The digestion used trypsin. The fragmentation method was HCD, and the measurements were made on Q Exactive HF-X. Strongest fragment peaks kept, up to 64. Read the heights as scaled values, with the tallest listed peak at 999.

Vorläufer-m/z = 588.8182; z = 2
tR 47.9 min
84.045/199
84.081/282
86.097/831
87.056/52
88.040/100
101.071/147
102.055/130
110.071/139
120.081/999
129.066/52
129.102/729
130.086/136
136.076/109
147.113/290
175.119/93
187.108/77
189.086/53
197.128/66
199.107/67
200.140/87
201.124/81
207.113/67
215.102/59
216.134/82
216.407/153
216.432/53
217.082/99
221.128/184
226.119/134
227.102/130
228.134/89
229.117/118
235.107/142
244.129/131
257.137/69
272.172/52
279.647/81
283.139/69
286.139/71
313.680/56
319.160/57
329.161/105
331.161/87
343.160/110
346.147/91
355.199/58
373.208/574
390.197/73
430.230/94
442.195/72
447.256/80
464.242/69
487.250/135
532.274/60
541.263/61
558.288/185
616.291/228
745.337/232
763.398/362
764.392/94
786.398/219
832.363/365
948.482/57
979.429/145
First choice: LGDKPYLAGDK [good, 90%]
Mods: none
Elemental formula: C53H85N13O17
Precursor mass error: +2.7 ppm
Explained intensity: 32%
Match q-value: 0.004
Neutral mass: 1175.622 Da
Residues the ladder does not order: G2-D3, P5-L7, G9-D10
Ions assigned:
m/z 84.081: imm. K-NH3
m/z 86.097: imm. L/I
m/z 88.040: imm. D
m/z 129.102: y1-H2O+
m/z 130.086: y1-NH3+
m/z 136.076: imm. Y
m/z 147.113: y1+
m/z 244.129: y2-H2O+
m/z 286.139: b3+
m/z 319.160: y3+
m/z 390.197: y4+
m/z 532.274: y10++
m/z 763.398: y7+